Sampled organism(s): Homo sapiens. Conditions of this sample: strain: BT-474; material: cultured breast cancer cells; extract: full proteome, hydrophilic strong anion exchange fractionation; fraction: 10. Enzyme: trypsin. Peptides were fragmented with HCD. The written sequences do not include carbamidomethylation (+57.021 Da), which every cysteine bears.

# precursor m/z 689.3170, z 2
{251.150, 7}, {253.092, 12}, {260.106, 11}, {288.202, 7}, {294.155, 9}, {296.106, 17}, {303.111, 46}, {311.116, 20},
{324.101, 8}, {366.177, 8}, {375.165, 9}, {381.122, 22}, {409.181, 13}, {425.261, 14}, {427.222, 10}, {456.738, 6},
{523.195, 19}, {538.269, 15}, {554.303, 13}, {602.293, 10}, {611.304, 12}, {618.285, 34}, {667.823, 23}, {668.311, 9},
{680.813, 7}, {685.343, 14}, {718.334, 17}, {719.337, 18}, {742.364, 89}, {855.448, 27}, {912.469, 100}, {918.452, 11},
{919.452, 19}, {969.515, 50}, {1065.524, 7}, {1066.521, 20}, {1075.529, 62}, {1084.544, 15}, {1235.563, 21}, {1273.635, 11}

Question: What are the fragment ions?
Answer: 288.20 y_2; 425.26 y_3; 554.30 y_4; 685.34 y_5; 742.36 y_6; 855.45 y_7; 912.47 y_8; 456.74 y_8²⁺; 1075.53 y_9; 538.27 y_9²⁺; 1235.56 y_10; 618.29 y_10²⁺; 303.11 b_2; 523.20 b_4; 668.31 y_5-NH3; 680.81 precursor-NH3²⁺; 251.15 internal-HL; 296.11 internal-CY-CO; 324.10 internal-CY; 381.12 internal-CYG

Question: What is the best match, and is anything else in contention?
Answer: (carb)-VCYGLGMEHLR (highly likely)

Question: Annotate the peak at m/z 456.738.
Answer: What appears at m/z 456.738 is y_8²⁺, namely the last 8 residues (GLGMEHLR), charge 2+.